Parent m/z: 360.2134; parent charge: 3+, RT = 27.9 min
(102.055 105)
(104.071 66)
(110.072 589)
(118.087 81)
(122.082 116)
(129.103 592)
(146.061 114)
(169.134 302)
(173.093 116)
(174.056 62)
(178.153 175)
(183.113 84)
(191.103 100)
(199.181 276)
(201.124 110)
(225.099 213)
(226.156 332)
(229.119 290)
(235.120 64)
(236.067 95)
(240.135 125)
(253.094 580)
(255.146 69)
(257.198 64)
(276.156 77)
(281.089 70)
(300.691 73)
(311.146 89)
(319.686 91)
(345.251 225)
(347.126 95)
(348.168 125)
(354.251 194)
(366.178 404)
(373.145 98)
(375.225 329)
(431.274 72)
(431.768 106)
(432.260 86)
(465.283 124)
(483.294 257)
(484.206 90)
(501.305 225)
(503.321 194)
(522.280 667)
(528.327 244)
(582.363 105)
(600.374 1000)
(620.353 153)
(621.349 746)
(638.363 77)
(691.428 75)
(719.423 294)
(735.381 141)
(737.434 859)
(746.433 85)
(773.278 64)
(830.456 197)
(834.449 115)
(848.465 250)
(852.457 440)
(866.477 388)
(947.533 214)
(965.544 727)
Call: LLDHPKKEV (very strong, 99%)
Elemental formula: C49H83N13O14
Theoretical neutral mass: 1077.6182 Da
Precursor error: +0.1 ppm
Cleavages seen: 7 of 8
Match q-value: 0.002
Species: Homo sapiens
Observed mass: 1077.618 Da
Labelled peaks: 102.055 = imm. E; 110.072 = imm. H; 118.087 = y(1); 199.181 = a(2); 229.119 = y(2)-H2O; 240.135 = b(4)^2; 300.691 = y(5)^2; 354.251 = int. PKK; 366.178 = int. LDH; 375.225 = y(3); 483.294 = int. PKKE; 503.321 = y(4); 582.363 = y(5)-H2O; 600.374 = y(5); 719.423 = y(6)-H2O; 737.434 = y(6); 834.449 = y(7)-H2O; 852.457 = y(7); 947.533 = y(8)-H2O; 965.544 = y(8)

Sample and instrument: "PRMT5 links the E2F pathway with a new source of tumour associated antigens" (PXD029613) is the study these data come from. This sample is of Homo sapiens origin. Recorded for this sample: strain: HCT116; material: colon cancer cells. The peptides were not produced by a protease digestion step. Note that the instrument was Orbitrap Fusion Lumos.